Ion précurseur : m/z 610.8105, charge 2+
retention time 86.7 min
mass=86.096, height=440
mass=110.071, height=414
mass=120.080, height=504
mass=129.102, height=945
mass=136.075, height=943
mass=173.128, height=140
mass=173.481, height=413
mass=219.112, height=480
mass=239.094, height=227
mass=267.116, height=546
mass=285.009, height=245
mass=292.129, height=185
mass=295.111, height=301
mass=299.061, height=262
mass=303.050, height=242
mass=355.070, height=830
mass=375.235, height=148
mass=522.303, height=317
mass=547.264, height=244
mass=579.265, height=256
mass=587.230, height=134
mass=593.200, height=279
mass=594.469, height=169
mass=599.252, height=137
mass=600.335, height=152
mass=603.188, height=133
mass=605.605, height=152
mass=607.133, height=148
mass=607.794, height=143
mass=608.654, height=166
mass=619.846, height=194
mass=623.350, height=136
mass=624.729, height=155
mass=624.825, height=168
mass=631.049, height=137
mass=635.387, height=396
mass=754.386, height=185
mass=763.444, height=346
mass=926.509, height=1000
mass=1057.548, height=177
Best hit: YMYQLFRSL
Probability correct: 0.99
Error: +0.4 ppm | Explained intensity: 42% | Backbone bonds with an ion: 6 of 8 | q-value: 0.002 | Neutral mass: 1219.606 Da | Residues the ladder does not order: R7-L9
Annotated peaks: {"imm. L/I": 86.096, "imm. F": 120.080, "imm. Y": 136.075, "a2": 267.116, "YQ internal": 292.129, "b2": 295.111, "y3": 375.235, "y4": 522.303, "y5": 635.387, "y6": 763.444, "y7": 926.509, "y8": 1057.548}

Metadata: Species: Homo sapiens. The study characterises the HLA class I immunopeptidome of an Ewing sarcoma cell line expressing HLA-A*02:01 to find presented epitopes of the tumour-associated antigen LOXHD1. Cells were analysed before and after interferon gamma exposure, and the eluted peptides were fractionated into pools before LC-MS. The sample: run type: fraction series; strain: SK-N-MC expressing HLA-A*02:01; material: cells; health: Ewing sarcoma; treatment: interferon gamma; dose: 100 IU/mL; time: 24 h; extract: HLA class I peptides (bb7.2 immunoprecipitation); fraction: 8. The spectra come from peptides that were not subjected to protease digestion. Instrument: Orbitrap Fusion; fragmentation: HCD.